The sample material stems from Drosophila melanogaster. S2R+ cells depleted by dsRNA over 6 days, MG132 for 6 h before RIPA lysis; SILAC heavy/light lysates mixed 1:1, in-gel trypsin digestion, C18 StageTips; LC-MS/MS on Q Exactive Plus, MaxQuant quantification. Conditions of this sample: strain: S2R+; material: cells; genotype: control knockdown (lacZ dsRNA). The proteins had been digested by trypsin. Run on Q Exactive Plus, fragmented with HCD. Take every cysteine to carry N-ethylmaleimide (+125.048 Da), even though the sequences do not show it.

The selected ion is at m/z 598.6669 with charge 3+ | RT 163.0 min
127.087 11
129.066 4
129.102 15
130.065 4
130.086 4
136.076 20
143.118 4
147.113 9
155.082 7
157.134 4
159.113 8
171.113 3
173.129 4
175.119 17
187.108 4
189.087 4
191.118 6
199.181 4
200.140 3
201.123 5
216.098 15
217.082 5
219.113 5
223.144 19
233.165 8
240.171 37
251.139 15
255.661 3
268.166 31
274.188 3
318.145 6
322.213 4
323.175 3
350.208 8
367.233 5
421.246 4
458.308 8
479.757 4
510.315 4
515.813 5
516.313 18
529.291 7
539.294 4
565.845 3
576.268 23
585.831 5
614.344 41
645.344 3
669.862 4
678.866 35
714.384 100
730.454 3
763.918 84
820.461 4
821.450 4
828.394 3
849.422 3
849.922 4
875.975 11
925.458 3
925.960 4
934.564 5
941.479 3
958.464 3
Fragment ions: 175.119 is y1 | 645.344 is y5 | 323.175 is y5^2 | 479.757 is y8^2 | 529.291 is y9^2 | 585.831 is y10^2 | 614.344 is y11^2 | 678.866 is y12^2 | 714.384 is y13^2 | 763.918 is y14^2 | 820.461 is y15^2 | 155.082 is b1 | 268.166 is b2 | 367.233 is b3 | 828.394 is y7-NH3 | 941.479 is y8-NH3 | 669.862 is y12-H2O^2 | 251.139 is b2-NH3 | 350.208 is b3-NH3 | 421.246 is b4-NH3 | 127.087 is a1 | 240.171 is a2 | 143.118 is internal VA-CO | 171.113 is internal VA
Suggested sequence: [+26.0157]-QLVAEGLVLAEQRGER
Probability: 0.75
Competing matches: none in contention
Measured neutral mass: 1792.979 Da